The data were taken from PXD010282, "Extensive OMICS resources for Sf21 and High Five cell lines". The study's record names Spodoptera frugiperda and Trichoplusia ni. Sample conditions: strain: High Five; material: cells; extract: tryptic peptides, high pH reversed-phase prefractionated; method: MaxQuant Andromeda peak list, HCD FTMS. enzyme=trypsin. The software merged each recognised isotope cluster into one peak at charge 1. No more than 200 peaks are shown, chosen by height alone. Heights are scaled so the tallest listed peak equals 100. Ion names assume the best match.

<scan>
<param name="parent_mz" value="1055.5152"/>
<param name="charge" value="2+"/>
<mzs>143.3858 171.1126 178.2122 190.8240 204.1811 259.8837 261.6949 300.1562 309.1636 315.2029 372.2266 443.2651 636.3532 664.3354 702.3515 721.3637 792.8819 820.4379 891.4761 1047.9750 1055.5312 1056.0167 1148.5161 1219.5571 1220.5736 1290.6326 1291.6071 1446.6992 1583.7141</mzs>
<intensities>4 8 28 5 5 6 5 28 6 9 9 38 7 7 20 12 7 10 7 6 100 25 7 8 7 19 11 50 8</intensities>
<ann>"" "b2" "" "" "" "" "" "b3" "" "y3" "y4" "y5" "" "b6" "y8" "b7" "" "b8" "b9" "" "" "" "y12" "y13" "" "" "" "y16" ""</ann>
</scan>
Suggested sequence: AVEVQHGVAAMSLDSGDAGPAK [99%]
Theoretical neutral mass: 2109.0161 Da
Mass error: -0.1 ppm
Intensity explained: 46%
Bonds covered: 11 of 21
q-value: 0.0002
Organism: Trichoplusia ni
Order not shown by the fragments: A1-V2, V4-H6, M11-D14, S15-D17, P20-K22